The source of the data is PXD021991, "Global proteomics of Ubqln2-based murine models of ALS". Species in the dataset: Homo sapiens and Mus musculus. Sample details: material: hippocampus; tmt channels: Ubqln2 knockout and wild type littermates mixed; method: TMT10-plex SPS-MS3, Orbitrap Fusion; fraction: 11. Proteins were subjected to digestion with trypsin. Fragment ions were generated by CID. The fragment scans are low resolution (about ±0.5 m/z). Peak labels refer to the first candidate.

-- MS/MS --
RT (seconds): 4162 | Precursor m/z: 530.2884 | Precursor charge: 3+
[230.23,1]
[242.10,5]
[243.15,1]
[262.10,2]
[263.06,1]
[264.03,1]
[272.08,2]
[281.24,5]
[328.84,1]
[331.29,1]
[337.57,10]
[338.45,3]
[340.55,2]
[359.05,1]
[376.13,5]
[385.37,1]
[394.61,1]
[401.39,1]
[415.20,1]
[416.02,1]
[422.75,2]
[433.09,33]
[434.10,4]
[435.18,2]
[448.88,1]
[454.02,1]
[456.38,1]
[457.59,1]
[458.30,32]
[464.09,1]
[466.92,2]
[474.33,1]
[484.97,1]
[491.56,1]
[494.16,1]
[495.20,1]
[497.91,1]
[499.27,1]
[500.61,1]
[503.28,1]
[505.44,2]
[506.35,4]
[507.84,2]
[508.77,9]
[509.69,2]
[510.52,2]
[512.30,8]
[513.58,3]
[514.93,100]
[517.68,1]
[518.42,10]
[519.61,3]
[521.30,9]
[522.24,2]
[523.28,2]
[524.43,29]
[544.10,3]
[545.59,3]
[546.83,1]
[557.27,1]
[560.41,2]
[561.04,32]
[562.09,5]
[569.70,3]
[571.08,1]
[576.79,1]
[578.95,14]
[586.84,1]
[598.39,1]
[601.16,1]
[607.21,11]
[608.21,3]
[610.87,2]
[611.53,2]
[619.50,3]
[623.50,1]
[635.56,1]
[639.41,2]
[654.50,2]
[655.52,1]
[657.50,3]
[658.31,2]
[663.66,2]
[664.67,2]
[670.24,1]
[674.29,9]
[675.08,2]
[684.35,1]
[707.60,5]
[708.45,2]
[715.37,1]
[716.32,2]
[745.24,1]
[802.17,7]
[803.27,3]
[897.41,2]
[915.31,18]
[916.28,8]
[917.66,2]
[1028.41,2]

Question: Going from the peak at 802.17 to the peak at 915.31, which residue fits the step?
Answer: Peak-to-peak difference 113.14; matches leucine or isoleucine (L/I), residue mass 113.08.

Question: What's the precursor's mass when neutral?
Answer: Neutral mass: 1587.843 Da; formula: (m/z − 1.00728) × 3.

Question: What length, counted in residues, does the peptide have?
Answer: 13 residues.

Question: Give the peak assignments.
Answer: b8 2+ at 514.93; y4 at 433.09; y5 at 561.04; b7 2+ or b2 at 458.30; prec-H2O 3+ at 524.43; b7 at 915.31; b9 2+ at 578.95; y6 2+ at 337.57; y6 at 674.29; b7 13C at 916.28; b6 at 802.17; y3 at 376.13; y5 13C at 562.09; y4 13C at 434.10; y5-NH3 at 544.10; b6 13C at 803.27; b7-H2O at 897.41; y2 at 262.10; b8 at 1028.41

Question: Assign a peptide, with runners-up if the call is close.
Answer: [TMT6plex]-EVATDGLLQGNSR
Estimated probability: 0.99
Close rivals: none in contention

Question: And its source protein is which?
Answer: FK506-binding protein 15 (Fkbp15, Q6P9Q6, Mus musculus), residues 1076 to 1088.

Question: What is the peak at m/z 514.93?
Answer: The peak at m/z 514.93 belongs to b8 2+, i.e. the first 8 residues (EVATDGLL), charge 2+.

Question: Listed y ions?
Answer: y2, y3, y4, y5 and y6.